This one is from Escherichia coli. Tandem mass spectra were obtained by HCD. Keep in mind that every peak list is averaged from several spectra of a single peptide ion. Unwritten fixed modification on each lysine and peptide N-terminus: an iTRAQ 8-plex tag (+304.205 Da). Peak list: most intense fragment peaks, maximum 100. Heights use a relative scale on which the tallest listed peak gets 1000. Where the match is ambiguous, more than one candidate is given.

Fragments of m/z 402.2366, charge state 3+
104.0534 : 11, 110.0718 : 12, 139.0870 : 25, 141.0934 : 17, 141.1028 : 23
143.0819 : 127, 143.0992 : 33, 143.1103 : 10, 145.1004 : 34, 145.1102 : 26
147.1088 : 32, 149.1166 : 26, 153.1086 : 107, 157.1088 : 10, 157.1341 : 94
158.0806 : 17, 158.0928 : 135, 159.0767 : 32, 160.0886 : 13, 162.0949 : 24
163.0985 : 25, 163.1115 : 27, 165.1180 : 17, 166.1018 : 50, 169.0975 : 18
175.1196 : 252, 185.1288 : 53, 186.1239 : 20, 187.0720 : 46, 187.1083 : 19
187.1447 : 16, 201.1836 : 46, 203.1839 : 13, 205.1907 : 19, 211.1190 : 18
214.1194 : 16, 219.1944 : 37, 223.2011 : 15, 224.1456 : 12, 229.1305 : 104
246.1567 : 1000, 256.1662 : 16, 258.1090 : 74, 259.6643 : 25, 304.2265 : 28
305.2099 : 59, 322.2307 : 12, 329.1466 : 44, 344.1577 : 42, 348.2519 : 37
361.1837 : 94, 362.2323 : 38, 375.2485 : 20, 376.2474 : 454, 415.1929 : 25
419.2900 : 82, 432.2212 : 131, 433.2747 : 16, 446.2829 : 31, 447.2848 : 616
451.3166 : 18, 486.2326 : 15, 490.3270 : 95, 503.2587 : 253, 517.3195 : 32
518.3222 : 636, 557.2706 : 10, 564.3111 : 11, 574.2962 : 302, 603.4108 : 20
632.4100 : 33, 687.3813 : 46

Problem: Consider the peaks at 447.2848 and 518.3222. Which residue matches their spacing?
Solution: Peak-to-peak difference 71.0374; matches alanine (A), residue mass 71.0371.

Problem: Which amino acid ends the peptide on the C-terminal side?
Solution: Arginine, symbol R.

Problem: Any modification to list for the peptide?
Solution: No, none.

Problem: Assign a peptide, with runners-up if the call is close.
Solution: AAALAAADAR
Conf.: 99%

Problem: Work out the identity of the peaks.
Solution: 246.16 = y2; 518.32 = b3; 447.28 = b2; 376.25 = b1; 574.30 = y6; 503.26 = y5; 175.12 = y1; 158.09 = y1-NH3; 432.22 = y4; 143.08 = int AA; 229.13 = y2-NH3; 490.33 = a3; 157.13 = int AL-CO; 361.18 = y3; 419.29 = a2; 258.11 = int AAD; 305.21 = tag ion; 185.13 = int AL; 187.07 = int AD; 687.38 = y7; 329.15 = int AAAD; 344.16 = y3-NH3; 348.25 = a1; 159.08 = int AD-CO; 415.19 = y4-NH3; 256.17 = int AAL; 214.12 = int AAA; 486.23 = y5-NH3; 157.11 = y1-H2O; 557.27 = y6-NH3

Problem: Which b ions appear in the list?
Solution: b1, b2 and b3.

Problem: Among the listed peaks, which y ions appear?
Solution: y1, y2, y3, y4, y5, y6 and y7.

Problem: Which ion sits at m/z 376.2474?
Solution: m/z 376.2474 is labelled b1, which refers to the first residue (A), charge 1+.

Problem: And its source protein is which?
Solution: Bifunctional aldehyde-alcohol dehydrogenase AdhE (adhE, P0A9Q7), residues 37 to 46.